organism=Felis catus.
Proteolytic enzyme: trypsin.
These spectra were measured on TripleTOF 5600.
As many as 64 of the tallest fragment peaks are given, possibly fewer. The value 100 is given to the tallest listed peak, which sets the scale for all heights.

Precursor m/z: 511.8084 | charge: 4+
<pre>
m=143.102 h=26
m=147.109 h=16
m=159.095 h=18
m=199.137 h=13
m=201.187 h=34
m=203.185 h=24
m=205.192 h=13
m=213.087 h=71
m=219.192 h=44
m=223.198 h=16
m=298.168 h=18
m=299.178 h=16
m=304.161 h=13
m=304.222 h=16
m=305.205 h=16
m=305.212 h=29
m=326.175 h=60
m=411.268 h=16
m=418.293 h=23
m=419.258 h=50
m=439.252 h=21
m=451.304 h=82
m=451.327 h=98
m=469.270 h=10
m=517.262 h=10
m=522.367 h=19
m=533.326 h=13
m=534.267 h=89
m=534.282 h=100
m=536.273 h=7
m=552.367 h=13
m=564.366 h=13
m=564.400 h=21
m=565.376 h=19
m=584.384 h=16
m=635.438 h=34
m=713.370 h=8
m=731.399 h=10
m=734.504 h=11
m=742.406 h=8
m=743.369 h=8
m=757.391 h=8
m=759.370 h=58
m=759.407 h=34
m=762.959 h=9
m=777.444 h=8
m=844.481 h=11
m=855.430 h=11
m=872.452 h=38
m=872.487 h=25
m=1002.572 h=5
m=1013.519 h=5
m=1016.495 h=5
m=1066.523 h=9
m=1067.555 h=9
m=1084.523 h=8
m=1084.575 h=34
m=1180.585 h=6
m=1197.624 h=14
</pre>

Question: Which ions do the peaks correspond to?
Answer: y(1) 451.327 | y(2) 564.400 | y(3) 635.438 | y(4) 734.504 | b(1) 419.258 | b(2) 534.282 | b(4) 759.407 | b(5) 872.487 | b(7) 1084.575 | b(8) 1197.624 | b(2)-NH3 517.262 | a(4) 731.399 | a(5) 844.481 | whole tag 305.212

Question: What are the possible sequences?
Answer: [iTRAQ8plex]-NDPQLPDILVALK[iTRAQ8plex] - near certain, 99%

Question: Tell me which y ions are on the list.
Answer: y1, y2, y3 and y4.

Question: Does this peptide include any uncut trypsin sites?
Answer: There are none.

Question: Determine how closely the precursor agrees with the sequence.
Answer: The calculated m/z comes out at 511.8120, for an error of -7.1 ppm.